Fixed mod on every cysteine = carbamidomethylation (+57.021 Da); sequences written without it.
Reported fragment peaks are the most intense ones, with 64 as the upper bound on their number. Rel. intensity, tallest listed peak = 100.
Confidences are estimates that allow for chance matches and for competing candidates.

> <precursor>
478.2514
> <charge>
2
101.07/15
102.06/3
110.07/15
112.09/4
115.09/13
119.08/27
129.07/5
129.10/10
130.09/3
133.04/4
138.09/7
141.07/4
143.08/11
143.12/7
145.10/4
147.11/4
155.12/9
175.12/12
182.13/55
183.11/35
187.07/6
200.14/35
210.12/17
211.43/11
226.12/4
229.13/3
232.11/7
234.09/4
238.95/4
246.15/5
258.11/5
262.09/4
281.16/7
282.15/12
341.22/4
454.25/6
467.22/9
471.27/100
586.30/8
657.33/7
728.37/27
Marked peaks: y1 +R (175.12) | y2 +A (246.15) | y4 +PQ (471.27) | y5 +D (586.30) | y6 +A (657.33) | y7 +A (728.37) | y2-NH3 (229.13) | y4-NH3 (454.25) | b2-H2O (210.12) | b3-H2O (281.16) | b3-NH3 (282.15) | b5-H2O (467.22) | a1 (101.07) | a2 (200.14) | int. AA-CO (115.09) | int. AA (143.08) | int. AD (187.07) | int. PQ (226.12) | int. AAD (258.11) | imm R-NH3 (112.09)
Putative peptide: QVAADPQAR - 0.99
Modified residues: none
Chemical formula: C39H66N14O14
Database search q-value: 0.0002
Protein match: Cbb3-type cytochrome c oxidase subunit (ccoP, Q0K9A9)
Location: 124-132
Species: Cupriavidus necator
Measured neutral mass: 954.488 Da
Residues the ladder does not order: Q1-V2, P6-Q7

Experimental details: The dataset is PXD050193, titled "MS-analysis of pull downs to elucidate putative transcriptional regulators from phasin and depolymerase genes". Organism(s): Cupriavidus necator H16. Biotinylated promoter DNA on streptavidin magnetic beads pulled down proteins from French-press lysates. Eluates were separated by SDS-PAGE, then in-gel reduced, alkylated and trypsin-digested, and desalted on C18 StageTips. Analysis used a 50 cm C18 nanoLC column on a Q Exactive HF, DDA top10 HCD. The sample: strain: Re2058/pCB113 (derived from H16); material: promoter pull-down eluate from crude protein extract; medium: mineral salts medium with canola oil and urea; treatment: promoter DNA pull-down. Protease used: trypsin. Data acquired on Q Exactive HF. Fragments with a clear isotope pattern were recalculated as singly charged ions.